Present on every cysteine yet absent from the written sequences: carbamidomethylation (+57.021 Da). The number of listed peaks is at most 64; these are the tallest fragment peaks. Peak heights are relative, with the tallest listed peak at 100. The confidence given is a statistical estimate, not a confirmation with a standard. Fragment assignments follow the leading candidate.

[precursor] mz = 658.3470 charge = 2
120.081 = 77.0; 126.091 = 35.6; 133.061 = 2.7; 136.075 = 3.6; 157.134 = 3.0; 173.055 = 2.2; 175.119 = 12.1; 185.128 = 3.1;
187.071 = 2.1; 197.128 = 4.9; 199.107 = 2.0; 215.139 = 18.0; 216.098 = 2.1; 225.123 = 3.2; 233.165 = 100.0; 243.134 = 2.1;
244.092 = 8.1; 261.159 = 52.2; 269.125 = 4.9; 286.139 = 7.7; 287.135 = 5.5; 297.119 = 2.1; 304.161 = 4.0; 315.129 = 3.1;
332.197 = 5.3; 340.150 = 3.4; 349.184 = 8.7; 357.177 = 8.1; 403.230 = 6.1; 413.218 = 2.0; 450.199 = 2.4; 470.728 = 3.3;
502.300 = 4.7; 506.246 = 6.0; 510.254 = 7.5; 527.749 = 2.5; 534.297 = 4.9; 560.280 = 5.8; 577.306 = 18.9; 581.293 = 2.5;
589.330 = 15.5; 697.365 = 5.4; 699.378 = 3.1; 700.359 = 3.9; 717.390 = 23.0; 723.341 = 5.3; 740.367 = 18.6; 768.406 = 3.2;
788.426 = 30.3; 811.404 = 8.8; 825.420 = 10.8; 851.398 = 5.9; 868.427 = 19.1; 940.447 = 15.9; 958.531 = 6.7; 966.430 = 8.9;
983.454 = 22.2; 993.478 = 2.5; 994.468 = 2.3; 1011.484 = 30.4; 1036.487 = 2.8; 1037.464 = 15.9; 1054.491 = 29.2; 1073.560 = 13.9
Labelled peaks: 126.091: Imm-K(ac)-NH3; 175.119: y1; 215.139: a2; 225.123: b2-H2O; 243.134: b2; 287.135: y2-NH3; 304.161: y2; 340.150: b3-H2O; 357.177: DK(ac)A internal; 403.230: y3; 502.300: y4; 510.254: b4-H2O; 581.293: b5-H2O; 589.330: y5; 699.378: y6-H2O; 700.359: y6-NH3; 717.390: y6; 788.426: y7; 958.531: y8; 1073.560: y9
Candidate peptides: {"EIDK(ac)AQSVVER": "99%"}
Modified residues: acetylation on K4
Formula: C55H94N16O21
Monoisotopic mass: 1314.6779 Da
Error: +1.1 ppm
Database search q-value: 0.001
Source protein: Putative citrate synthase 2 (SCO4388, Q9K3V6)
Organism: Streptomyces coelicolor
Observed mass: 1314.679 Da
Stretches of unproven order: E1-I2

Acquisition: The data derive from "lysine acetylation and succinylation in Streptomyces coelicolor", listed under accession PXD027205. Species of origin: Streptomyces coelicolor. The study maps lysine acetylation and succinylation in Streptomyces coelicolor and tests how deleting the sirtuin-type deacylases CobB1 and CobB2 changes them. Wild type was profiled for the acetylome, and wild type, ∆SccobB1 and ∆SccobB2 were quantified in three biological replicates after antibody enrichment of acetylated or succinylated peptides. Mycelium from TSB with 50 mM glucose was lysed in urea buffer with deacetylase inhibitors, TCA-precipitated and trypsin-digested. Acetyl- or succinyl-lysine peptides were enriched with antibody beads and run by nanoLC-MS/MS, data-dependent top 20, on a Q Exactive Orbitrap. Experimental condition: strain: M145; material: mycelium cells; medium: TSB with 50 mM glucose; time: log phase, 2 days. Protease for the digest: trypsin. Instrument: Q Exactive HF-X; fragmentation: HCD.